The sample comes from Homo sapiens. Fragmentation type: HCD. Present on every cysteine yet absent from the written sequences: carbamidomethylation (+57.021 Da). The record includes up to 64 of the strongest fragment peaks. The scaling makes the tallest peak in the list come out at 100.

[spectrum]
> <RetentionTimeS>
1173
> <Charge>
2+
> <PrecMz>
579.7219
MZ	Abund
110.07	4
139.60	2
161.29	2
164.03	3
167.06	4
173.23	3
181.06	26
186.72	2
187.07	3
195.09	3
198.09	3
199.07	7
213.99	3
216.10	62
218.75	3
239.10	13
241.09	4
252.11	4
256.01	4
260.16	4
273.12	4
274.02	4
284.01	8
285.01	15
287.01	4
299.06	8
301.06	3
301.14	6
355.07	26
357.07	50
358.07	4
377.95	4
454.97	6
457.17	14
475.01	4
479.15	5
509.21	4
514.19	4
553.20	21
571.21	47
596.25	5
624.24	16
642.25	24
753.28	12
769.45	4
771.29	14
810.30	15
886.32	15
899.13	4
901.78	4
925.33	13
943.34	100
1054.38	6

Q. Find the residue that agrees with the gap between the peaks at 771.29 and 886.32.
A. Observed 115.03, residue mass 115.03, matched to aspartate (D).

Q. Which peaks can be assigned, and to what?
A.
110.07,imm. H
187.07,GE internal
195.09,GH internal
198.09,b2-H2O
199.07,b2-NH3
216.10,b2
252.11,GGH internal
273.12,b3
457.17,y4
514.19,y5
553.20,y6-H2O
571.21,y6
624.24,y7-H2O
642.25,y7
753.28,y8-H2O
771.29,y8
886.32,y9
925.33,y10-H2O
943.34,y10
1054.38,y11-NH3

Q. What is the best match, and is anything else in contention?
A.
- SQGDEAGGHGED (prob. 0.99)